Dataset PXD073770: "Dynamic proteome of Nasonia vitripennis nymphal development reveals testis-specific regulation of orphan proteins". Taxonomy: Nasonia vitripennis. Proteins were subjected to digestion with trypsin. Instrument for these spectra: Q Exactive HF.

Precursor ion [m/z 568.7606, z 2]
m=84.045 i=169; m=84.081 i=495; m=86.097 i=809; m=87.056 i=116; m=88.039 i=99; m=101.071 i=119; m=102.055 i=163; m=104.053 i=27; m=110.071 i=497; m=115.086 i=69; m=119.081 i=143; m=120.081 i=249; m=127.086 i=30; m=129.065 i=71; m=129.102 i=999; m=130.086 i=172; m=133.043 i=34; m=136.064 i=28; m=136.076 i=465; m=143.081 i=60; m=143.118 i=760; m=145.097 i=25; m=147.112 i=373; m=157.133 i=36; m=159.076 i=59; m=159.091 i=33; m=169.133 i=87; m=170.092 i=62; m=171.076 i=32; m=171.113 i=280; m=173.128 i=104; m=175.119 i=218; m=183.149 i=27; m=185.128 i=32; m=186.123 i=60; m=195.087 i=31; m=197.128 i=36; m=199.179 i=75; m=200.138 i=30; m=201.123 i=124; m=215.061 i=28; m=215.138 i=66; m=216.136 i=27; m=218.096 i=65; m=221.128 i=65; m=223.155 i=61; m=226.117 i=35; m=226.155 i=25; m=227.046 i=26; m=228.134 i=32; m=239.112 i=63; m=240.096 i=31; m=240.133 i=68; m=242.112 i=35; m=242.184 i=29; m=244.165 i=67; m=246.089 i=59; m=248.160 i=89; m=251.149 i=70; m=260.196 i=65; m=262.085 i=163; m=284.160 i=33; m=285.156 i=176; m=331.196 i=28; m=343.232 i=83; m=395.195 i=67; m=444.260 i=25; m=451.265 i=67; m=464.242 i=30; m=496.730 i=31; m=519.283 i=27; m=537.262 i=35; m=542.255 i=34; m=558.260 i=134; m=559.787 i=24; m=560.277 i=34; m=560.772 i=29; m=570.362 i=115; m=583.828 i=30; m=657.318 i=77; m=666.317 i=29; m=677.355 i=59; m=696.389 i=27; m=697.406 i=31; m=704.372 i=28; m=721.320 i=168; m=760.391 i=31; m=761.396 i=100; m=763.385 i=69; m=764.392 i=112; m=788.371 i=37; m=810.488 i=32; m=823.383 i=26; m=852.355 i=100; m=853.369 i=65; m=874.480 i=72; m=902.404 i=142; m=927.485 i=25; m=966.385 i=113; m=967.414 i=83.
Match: AVNMYYM[+15.9949]TK
Probability: 99%
Formula: C50H77N11O15S2; Calculated mass: 1135.5042 Da; Explained intensity: 42%; Bonds covered: 7 of 8; Precursor neutral mass: 1135.507 Da; Residues the ladder does not order: A1-V2
Peak labels: 129.102 -> y1-H2O, 143.118 -> a2, 84.081 -> immonium K-NH3, 136.076 -> immonium Y, 147.112 -> y1, 171.113 -> b2, 285.156 -> b3, 130.086 -> y1-NH3, 721.320 -> y5, 902.404 -> y7-CH4SO, 558.260 -> y4, 87.056 -> immonium N, 852.355 -> y6, 248.160 -> y2, 395.195 -> y3, 331.196 -> y3-CH4SO, 104.053 -> immonium M